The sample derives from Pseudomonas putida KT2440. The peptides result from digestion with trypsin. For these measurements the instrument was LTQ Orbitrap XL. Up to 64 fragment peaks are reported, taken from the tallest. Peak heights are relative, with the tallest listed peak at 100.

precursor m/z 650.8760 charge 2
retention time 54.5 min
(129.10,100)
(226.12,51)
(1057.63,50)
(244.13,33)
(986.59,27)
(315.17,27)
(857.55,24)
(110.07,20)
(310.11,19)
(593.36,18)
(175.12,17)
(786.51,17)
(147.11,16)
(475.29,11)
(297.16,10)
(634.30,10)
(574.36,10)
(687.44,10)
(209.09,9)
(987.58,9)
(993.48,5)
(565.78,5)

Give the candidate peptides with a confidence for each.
{"DKAEAVLVKAEK": "99%"}

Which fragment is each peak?
129.10 y1-H2O | 226.12 b2-H2O | 1057.63 y10 | 244.13 b2 | 986.59 y9 | 315.17 b3 | 857.55 y8 | 593.36 y11^2+ | 786.51 y7 | 147.11 y1 | 475.29 y4 | 297.16 b3-H2O | 574.36 y5 | 687.44 y6

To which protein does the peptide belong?
Exported protein (PP_5382, Q88C01), residues 37 to 48.

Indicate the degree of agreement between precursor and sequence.
The theoretical value, m/z 650.8772, yields a relative error of -1.8 ppm.